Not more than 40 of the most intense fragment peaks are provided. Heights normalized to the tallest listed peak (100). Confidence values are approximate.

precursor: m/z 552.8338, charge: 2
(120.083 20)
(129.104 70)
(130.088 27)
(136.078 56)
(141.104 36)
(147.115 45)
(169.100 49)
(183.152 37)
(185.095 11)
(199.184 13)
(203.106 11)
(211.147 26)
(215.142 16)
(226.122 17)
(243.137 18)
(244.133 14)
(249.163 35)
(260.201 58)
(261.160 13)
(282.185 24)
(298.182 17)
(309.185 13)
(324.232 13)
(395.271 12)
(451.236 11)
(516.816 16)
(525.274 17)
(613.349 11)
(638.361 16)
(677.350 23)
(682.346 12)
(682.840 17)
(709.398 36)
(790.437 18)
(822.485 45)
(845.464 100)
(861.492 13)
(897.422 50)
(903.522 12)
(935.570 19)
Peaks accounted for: y1-H2O at 129.104, y1-NH3 at 130.088, Y immonium at 136.078, a2 at 141.104, y1 at 147.115, b2 at 169.100, y2-NH3 at 244.133, y2 at 261.160, b3 at 282.185, internal-PIL at 324.232, b4 at 395.271, y9++ at 516.816, y4 at 525.274, y5 at 638.361, y6 at 709.398, y7 at 822.485, y8 at 935.570
Peptide call: APILALTYNK with an M+1 precursor, 90%
PTMs: none
Chemical formula: C52H86N12O14
Explained intensity: 48%
Cleavages seen: 8 of 9
Observed mass: 1103.653 Da (M+1 peak)
Stretches of unproven order: T7-Y8

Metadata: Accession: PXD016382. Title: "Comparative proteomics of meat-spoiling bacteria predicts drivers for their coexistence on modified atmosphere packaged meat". Sample conditions: material: bacterial cells; medium: meat simulation medium; time: exponential growth phase. Cleavage enzyme: trypsin. The measurements used Q Exactive HF-X as the mass spectrometer and HCD for fragmentation.